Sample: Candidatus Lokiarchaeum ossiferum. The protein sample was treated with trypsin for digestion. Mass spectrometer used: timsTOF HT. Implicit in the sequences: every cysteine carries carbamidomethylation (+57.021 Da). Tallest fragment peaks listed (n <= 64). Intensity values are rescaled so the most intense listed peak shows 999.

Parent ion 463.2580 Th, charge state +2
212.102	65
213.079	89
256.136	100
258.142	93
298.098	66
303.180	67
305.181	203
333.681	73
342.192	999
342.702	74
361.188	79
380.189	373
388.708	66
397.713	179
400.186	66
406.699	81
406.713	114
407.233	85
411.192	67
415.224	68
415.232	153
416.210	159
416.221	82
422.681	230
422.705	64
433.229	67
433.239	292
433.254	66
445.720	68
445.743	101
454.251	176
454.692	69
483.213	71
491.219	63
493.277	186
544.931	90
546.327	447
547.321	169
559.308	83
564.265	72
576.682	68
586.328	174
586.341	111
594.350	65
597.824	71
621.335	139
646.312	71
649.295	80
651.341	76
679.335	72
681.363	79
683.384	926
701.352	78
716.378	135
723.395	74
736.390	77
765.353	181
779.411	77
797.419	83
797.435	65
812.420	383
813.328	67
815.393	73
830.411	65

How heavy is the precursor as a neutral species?
Using (m/z − 1.00728) × 2, the mass is 924.501 Da.

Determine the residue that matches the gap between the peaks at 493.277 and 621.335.
Observed 128.058, residue mass 128.059, matched to glutamine (Q).

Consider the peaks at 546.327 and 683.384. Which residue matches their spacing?
Observed 137.057, residue mass 137.059, matched to histidine (H).

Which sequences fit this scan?
LEHIQTGK
Confidence in the match: secure, 99%
Next best: n/a

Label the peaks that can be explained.
- y3, 305.18
- y4, 433.24
- y5, 546.33
- y6, 683.38
- y6²⁺, 342.19
- y7, 812.42
- y7²⁺, 406.71
- b3, 380.19
- b4, 493.28
- b5, 621.34
- b7, 779.41
- y4-H2O, 415.23
- y4-NH3, 416.21
- y6-NH3²⁺, 333.68
- y7-H2O²⁺, 397.71
- p-H2O²⁺, 454.25

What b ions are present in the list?
b3, b4, b5 and b7.

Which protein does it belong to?
proteasome endopeptidase complex (NEF87_001989, A0ABY6HTB1), residues 90 to 97.

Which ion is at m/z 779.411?
m/z 779.411: b7, the first 7 residues (LEHIQTG), charge 1+.

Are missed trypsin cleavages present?
Zero.